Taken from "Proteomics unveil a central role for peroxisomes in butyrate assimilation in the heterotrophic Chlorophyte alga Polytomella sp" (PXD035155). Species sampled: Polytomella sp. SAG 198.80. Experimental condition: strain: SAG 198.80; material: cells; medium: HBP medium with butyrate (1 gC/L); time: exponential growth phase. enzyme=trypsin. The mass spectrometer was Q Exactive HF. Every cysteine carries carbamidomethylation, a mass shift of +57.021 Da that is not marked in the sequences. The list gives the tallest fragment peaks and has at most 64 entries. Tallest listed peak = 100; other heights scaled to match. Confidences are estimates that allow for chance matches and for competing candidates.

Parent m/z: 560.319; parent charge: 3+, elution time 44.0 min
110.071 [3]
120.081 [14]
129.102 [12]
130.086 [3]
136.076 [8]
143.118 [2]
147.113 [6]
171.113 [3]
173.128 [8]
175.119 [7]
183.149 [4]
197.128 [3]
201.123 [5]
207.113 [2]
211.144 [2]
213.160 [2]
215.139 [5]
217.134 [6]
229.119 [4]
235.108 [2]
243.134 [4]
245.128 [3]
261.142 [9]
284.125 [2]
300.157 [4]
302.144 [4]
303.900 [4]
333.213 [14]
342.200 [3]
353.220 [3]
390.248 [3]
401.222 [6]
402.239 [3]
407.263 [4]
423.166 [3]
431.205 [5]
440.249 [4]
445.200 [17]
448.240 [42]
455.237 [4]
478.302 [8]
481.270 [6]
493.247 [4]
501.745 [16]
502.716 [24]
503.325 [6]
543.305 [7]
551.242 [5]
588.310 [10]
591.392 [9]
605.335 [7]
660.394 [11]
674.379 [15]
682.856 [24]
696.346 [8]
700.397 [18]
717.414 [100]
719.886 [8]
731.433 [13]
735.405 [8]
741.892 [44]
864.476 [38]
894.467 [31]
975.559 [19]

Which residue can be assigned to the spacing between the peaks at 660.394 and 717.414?
Peak-to-peak difference 57.020; matches glycine (G), residue mass 57.021.

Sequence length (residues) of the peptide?
A total of 15 residues.

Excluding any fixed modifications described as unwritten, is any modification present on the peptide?
Yes. Modification(s): deamidation on N12.

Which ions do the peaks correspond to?
imm F at 120.08, y1-H2O+ at 129.10, y1-NH3+ at 130.09, y1+ at 147.11, y3+ at 333.21, b3-H2O+ at 353.22, y4+ at 448.24, y9++ at 481.27, y6+ at 660.39, b6-H2O+ at 700.40, y7+ at 717.41, y8+ at 864.48

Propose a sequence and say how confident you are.
LKELFSPFGVIN[+0.9840]SVK (confidence 98%)

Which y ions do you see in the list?
y1, y3, y4, y6, y7, y8 and y9.

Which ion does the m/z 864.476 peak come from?
The annotation at m/z 864.476 is y8+, which stands for the last 8 residues (FGVINSVK), charge 1+.

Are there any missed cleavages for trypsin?
Yes; the enzyme missed 1, after K2.

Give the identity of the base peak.
The peak at m/z 717.414 belongs to y7+, i.e. the last 7 residues (GVINSVK), charge 1+.